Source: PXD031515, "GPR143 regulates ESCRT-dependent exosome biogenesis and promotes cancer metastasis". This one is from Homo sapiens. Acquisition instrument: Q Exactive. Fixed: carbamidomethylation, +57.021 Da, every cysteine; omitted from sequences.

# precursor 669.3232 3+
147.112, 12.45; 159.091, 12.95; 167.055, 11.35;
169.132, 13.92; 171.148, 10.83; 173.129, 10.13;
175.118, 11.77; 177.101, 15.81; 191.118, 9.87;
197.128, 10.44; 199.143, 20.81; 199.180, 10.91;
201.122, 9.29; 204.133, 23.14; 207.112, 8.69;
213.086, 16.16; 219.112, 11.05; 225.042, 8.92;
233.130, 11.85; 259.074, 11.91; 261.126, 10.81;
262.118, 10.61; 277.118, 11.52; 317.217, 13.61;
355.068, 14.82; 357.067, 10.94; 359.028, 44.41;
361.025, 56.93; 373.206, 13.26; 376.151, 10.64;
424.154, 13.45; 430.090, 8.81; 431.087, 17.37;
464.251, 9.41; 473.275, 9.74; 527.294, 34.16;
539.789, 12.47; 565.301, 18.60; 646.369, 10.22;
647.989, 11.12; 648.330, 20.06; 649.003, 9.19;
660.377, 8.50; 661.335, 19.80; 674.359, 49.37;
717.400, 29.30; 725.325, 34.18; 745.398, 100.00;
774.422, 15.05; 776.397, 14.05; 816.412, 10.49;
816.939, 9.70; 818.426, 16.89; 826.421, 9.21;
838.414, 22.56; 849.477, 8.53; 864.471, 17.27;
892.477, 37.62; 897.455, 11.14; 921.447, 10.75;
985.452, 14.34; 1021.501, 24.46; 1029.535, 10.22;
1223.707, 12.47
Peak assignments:
147.11,y1
204.13,y2
317.22,y3
464.25,y4
565.30,y5
725.33,y6
838.41,y7
985.45,y8
527.29,b5
674.36,b6
745.40,b7
373.21,b7^2
892.48,b8
1021.50,b9
661.34,y6-CH4SO
774.42,y7-CH4SO
921.45,y8-CH4SO
646.37,a6
717.40,a7
864.47,a8
647.99,precursor-CH4SO^3
424.15,int FEM(+15.99)
648.33,precursor-CH4SO^3 isotope
Leading candidate: REGALFAFEM(+15.99)LCTM(+15.99)LGK 0.99
Share of listed intensity explained: 50%
Measured neutral mass: 2004.948 Da
Order not fixed by the main ion series: R1-L5